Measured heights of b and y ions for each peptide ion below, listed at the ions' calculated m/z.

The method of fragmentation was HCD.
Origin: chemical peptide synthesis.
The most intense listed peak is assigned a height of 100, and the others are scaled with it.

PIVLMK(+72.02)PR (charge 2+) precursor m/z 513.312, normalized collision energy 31
- (175.119,100%) [y1]
- (211.144,23%) [b2]
- (272.172,9%) [y2]
- (302.168,1%) [y4^2]
- (310.213,7%) [b3]
- (408.244,1%) [y6^2]
- (423.297,2%) [b4]
- (464.786,1%) [y7^2]
- (472.288,4%) [y3]
- (554.337,4%) [b5]
- (603.328,10%) [y4]
- (716.412,20%) [y5]
- (815.481,21%) [y6]
- (851.506,12%) [b7]
- (928.565,8%) [y7]

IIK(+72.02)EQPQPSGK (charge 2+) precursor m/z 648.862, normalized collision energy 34
- (147.113,8%) [y1]
- (204.134,13%) [y2]
- (227.175,15%) [b2]
- (291.166,11%) [y3]
- (388.219,100%) [y4]
- (427.292,23%) [b3]
- (516.278,3%) [y5]
- (535.777,9%) [y9^2]
- (556.334,3%) [b4]
- (592.320,4%) [y10^2]
- (613.330,83%) [y6]
- (684.393,3%) [b5]
- (741.389,7%) [y7]
- (870.432,34%) [y8]
- (1070.548,53%) [y9]
- (1183.632,4%) [y10]

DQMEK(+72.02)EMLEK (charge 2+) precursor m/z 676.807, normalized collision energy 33
- (147.113,24%) [y1]
- (244.093,100%) [b2]
- (276.155,21%) [y2]
- (375.133,8%) [b3]
- (389.239,20%) [y3]
- (504.176,3%) [b4]
- (520.280,33%) [y4]
- (649.323,25%) [y5]
- (849.439,43%) [y6]
- (978.481,51%) [y7]
- (1109.522,71%) [y8]

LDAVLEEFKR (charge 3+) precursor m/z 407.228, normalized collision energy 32
- (175.119,62%) [y1]
- (225.645,11%) [y3^2]
- (229.118,51%) [b2]
- (290.166,1%) [y4^2]
- (300.155,5%) [b3]
- (303.214,10%) [y2]
- (354.687,4%) [y5^2]
- (399.224,21%) [b4]
- (411.229,42%) [y6^2]
- (450.282,23%) [y3]
- (460.764,33%) [y7^2]
- (496.282,29%) [y8^2]
- (553.796,36%) [y9^2]
- (579.325,27%) [y4]
- (708.367,95%) [y5]
- (821.452,100%) [y6]
- (920.520,12%) [y7]
- (991.557,3%) [y8]

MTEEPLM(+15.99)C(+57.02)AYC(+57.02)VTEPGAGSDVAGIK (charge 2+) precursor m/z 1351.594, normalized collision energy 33
- (147.113,6%) [y1]
- (233.095,4%) [b2]
- (317.218,10%) [y3]
- (388.255,15%) [y4]
- (487.324,12%) [y5]
- (491.181,6%) [b4]
- (602.351,7%) [y6]
- (746.404,10%) [y8]
- (817.441,5%) [y9]
- (874.463,5%) [y10]
- (971.516,100%) [y11]
- (1100.558,10%) [y12]
- (1201.606,27%) [y13]
- (1300.674,16%) [y14]

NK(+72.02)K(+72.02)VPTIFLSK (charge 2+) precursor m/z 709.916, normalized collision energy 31
- (147.113,25%) [y1]
- (234.145,12%) [y2]
- (315.166,100%) [b2]
- (347.229,15%) [y3]
- (494.297,19%) [y4]
- (515.282,56%) [b3]
- (607.381,11%) [y5]
- (614.351,18%) [b4]
- (805.482,60%) [y7]
- (904.550,47%) [y8]
- (925.535,7%) [b7]
- (1104.666,30%) [y9]

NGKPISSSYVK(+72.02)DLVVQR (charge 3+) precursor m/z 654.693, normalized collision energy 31
- (172.072,3%) [b2]
- (175.119,83%) [y1]
- (299.171,2%) [b6^2]
- (300.167,20%) [b3]
- (303.178,30%) [y2]
- (365.216,2%) [y6^2]
- (402.246,80%) [y3]
- (465.274,35%) [y7^2]
- (501.314,85%) [y4]
- (510.303,25%) [b5]
- (514.809,7%) [y8^2]
- (597.336,9%) [b6]
- (614.398,61%) [y5]
- (674.841,4%) [b12^2]
- (684.367,4%) [b7]
- (729.425,98%) [y6]
- (771.400,50%) [b8]
- (894.481,1%) [b16^2]
- (924.515,5%) [y16^2]
- (929.541,100%) [y7]
- (934.463,53%) [b9]
- (1028.610,28%) [y8]
- (1033.531,44%) [b10]
- (1233.647,2%) [b11]

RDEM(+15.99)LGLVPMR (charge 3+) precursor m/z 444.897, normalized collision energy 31
- (175.119,33%) [y1]
- (202.110,11%) [y3^2]
- (251.644,5%) [y4^2]
- (274.610,11%) [b4^2]
- (306.159,8%) [y2]
- (331.152,15%) [b5^2]
- (359.663,14%) [b6^2]
- (401.178,17%) [b3]
- (403.212,100%) [y3]
- (502.281,26%) [y4]
- (548.213,47%) [b4]
- (615.365,33%) [y5]
- (661.297,3%) [b5]
- (672.386,20%) [y6]
- (718.319,49%) [b6]
- (785.470,2%) [y7]
- (831.403,13%) [b7]
- (930.471,1%) [b8]

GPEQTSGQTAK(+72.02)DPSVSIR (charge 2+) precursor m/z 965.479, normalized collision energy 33
- (155.081,8%) [b2]
- (175.119,7%) [y1]
- (284.124,10%) [b3]
- (288.203,3%) [y2]
- (375.235,14%) [y3]
- (412.183,6%) [b4]
- (474.303,3%) [y4]
- (513.230,4%) [b5]
- (658.388,100%) [y6]
- (773.415,11%) [y7]
- (973.531,13%) [y8]
- (1044.568,14%) [y9]
- (1145.616,16%) [y10]
- (1272.570,3%) [b12]
- (1273.675,4%) [y11]
- (1330.696,20%) [y12]
- (1417.728,20%) [y13]
- (1518.776,15%) [y14]
- (1646.834,3%) [y15]
- (1775.877,2%) [y16]

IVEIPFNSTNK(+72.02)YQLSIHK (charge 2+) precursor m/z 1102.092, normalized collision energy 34
- (147.113,11%) [y1]
- (213.160,92%) [b2]
- (284.172,15%) [y2]
- (342.202,100%) [b3]
- (397.256,6%) [y3]
- (484.288,14%) [y4]
- (597.372,13%) [y5]
- (658.348,3%) [b11^2]
- (725.430,8%) [y6]
- (874.952,11%) [y14^2]
- (888.494,18%) [y7]
- (1088.610,6%) [y8]
- (1202.653,7%) [y9]
- (1303.700,8%) [y10]
- (1390.733,14%) [y11]
- (1504.775,9%) [y12]
- (1651.844,6%) [y13]
- (1748.897,48%) [y14]

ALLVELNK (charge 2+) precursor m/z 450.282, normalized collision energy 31
- (147.113,32%) [y1]
- (185.128,75%) [b2]
- (261.156,21%) [y2]
- (298.213,16%) [b3]
- (301.679,3%) [y5^2]
- (358.221,3%) [y6^2]
- (374.240,19%) [y3]
- (397.281,1%) [b4]
- (414.763,1%) [y7^2]
- (503.282,46%) [y4]
- (526.324,2%) [b5]
- (602.351,63%) [y5]
- (715.435,100%) [y6]
- (753.451,1%) [b7]
- (828.519,3%) [y7]

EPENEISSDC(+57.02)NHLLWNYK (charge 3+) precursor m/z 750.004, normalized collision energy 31
- (147.113,39%) [y1]
- (227.103,10%) [b2]
- (310.176,47%) [y2]
- (424.219,51%) [y3]
- (470.188,6%) [b4]
- (487.266,7%) [y7^2]
- (544.288,6%) [y8^2]
- (599.231,3%) [b5]
- (610.298,44%) [y4]
- (624.303,14%) [y9^2]
- (681.817,20%) [y10^2]
- (712.315,2%) [b6]
- (723.382,32%) [y5]
- (725.333,36%) [y11^2]
- (768.849,100%) [y12^2]
- (819.857,1%) [b14^2]
- (825.391,47%) [y13^2]
- (836.466,17%) [y6]
- (886.379,1%) [b8]
- (889.912,10%) [y14^2]
- (946.933,5%) [y15^2]
- (973.525,10%) [y7]
- (1001.406,2%) [b9]
- (1011.455,2%) [y16^2]
- (1087.568,7%) [y8]
- (1247.599,5%) [y9]
- (1275.479,1%) [b11]
- (1362.626,2%) [y10]
- (1449.658,2%) [y11]
- (1536.690,6%) [y12]
- (1649.774,1%) [y13]